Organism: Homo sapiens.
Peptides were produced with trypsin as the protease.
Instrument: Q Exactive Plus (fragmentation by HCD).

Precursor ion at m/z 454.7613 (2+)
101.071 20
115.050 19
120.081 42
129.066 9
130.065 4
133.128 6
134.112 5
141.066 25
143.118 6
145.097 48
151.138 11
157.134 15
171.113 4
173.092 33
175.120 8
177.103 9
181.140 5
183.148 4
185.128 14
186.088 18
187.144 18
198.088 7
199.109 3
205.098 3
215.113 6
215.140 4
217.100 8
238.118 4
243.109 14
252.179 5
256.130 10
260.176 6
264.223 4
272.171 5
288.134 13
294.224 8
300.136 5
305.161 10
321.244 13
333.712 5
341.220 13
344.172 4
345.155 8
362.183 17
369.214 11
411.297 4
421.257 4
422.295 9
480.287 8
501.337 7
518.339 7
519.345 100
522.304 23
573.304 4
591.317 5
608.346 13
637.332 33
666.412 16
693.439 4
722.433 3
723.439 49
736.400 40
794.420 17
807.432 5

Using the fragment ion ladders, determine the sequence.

The 2+ precursor ion, m/z 454.7613, has neutral mass 907.508 Da.

y series read C-terminus first; origin at water plus a proton (19.018):
y1 151.138: +132.120 = K(+4.03)
y2 264.223: +113.085 = L/I
y3 321.244: +57.021 = G
y4 422.295: +101.051 = T
y5 519.345: +97.050 = P
y6 666.412: +147.067 = F
y7 723.439: +57.027 = G
The whole peptide (MH+) lies 185.08 above the last y ion, matching a gap, perhaps A + N, or G + Q

Reading from the N-terminal end, the b series starts at a proton (1.007):
b(n) 115.050: +114.043 = perhaps N, or G + G
b(n) 186.088: +71.038 = A
b(n) 243.109: +57.021 = G

These singly charged ions give only part of the sequence: [114.043]AGFPTGLK[+4.0251]. Leu and Ile weigh the same, so both are written L.

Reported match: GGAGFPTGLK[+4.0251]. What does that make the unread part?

GG accounts for the 114.043 gap (calc. 114.043).
The whole peptide comes to 907.507 Da, against 907.508 measured.

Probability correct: 0.99
Identified fragments: [(151.138, "y1"), (264.223, "y2"), (321.244, "y3"), (422.295, "y4"), (519.345, "y5"), (260.176, "y5++"), (666.412, "y6"), (333.712, "y6++"), (723.439, "y7"), (115.050, "b2"), (186.088, "b3"), (243.109, "b4"), (133.128, "y1-H2O"), (134.112, "y1-NH3"), (501.337, "y5-H2O"), (215.113, "a4"), (238.118, "int PTG-H2O"), (256.130, "int PTG"), (369.214, "int PTGL"), (120.081, "immonium F")]